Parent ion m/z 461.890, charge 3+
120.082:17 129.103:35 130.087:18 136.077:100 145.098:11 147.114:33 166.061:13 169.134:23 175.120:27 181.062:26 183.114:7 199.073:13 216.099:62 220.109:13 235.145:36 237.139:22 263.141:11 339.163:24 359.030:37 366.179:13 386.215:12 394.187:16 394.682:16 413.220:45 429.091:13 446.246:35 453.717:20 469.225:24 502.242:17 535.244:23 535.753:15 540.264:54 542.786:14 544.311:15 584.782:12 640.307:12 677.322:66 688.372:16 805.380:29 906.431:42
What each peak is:
ion	m/z
y1	175.120
y3	469.225
y4	540.264
y5	677.322
y5(2+)	339.163
y6	805.380
y7	906.431
y7(2+)	453.717
y8(2+)	535.244
y9(2+)	584.782
b2	216.099
y6-NH3(2+)	394.682
y10-NH3(2+)	640.307
b2-NH3	199.073
internal VY-CO	235.145
internal VY	263.141
immonium Y	136.077
Plausible peptides:
1. SQVYTQHAYMR (prob. 99%)
Chemical formula: C60H90N18O18S
Calculated monoisotopic mass: 1382.6401 Da
Cleavages seen: 8 of 10
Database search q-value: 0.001
Measured neutral mass: 1382.648 Da

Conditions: Species: Arabidopsis thaliana. Soluble protein extracts from 6-day-old seedlings grown on plates with or without the plastid translation inhibitor lincomycin were analysed by DDA proteomics to find chloroplast transit peptide fragments. Wild type and gun1 mutants were compared; the runs here are wild type (Col-0) only. The sample: strain: Col-0; genotype: wild type; material: seedlings (cotyledons); treatment: lincomycin; time: 6 days after sowing; extract: soluble protein fraction. Digestion of the proteins employed trypsin. The spectra were recorded on Q Exactive.